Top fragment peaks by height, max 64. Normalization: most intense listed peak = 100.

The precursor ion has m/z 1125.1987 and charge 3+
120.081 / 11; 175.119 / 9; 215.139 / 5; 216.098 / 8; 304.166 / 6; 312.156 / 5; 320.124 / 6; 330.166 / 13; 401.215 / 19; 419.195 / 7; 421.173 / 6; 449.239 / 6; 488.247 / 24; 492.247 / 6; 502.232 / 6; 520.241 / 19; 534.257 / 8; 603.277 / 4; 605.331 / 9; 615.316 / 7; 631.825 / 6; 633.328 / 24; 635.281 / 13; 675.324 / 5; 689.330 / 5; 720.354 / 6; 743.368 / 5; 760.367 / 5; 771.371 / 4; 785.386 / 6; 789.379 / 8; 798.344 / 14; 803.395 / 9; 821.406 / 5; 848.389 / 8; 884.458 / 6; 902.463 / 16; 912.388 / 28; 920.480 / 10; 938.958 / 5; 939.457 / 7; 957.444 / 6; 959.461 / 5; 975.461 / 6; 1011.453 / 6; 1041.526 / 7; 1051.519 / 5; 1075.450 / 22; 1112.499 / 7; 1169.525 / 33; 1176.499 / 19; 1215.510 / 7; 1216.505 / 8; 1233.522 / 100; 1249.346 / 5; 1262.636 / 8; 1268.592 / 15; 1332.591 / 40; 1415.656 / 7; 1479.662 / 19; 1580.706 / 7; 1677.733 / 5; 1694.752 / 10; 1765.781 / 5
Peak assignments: y1 (175.119), y2 (304.166), y3 (401.215), y4 (488.247), y5 (635.281), y6 (798.344), y7 (912.388), y8 (1075.450), y9 (1176.499), y10 (1233.522), y11 (1332.591), y12 (1479.662), y13 (1580.706), y14 (1694.752), y15 (1765.781), b2 (215.139), b3 (330.166), b5 (534.257), b6 (633.328), b7 (720.354), b8 (821.406), b9 (920.480), b10 (1051.519), y7-CH4SO (848.389), y8-CH4SO (1011.453), y9-CH4SO (1112.499), y10-CH4SO (1169.525), y10-H2O (1215.510), y10-NH3 (1216.505), y11-CH4SO (1268.592), y12-CH4SO (1415.656), y14-NH3 (1677.733), b3-H2O (312.156), b6-H2O (615.316), b8-H2O (803.395), b9-H2O (902.463), a6 (605.331), internal-TN (216.098), internal-DFG (320.124), internal-DFGV (419.195), internal-TDFG (421.173), imm(F) (120.081)
Peptide: ITDFGVSTVMTNTAGLANTFVGTYNYM[Oxidation]SPER
Est. probability: 0.99
Modifications: oxidation on M27; Intensity explained: 81%; Protein: Mitogen-activated protein kinase kinase 2 (MKK2, Q9S7U9); Taxon: Arabidopsis thaliana; Order not shown by the fragments: I1-T2, F4-G5, T11-L16

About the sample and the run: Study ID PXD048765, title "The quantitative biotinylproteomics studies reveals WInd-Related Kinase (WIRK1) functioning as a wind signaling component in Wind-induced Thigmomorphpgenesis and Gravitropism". organism=Arabidopsis thaliana. Arabidopsis transgenic plants expressing TurboID alone or fused to MKK1 or MKK2 were grown with biotin and estradiol, given a short wind treatment, and analysed by proximity-labeling biotinylproteomics with 15N/14N metabolic labeling. The aim was to find proteins near MKK1 and MKK2 in wind force signaling. Recorded for this sample: material: aerial parts; treatment: wind 4 m/s for 5 min; genotype: MKK1-TurboID transgenic. The spectra were recorded on Orbitrap Fusion Lumos.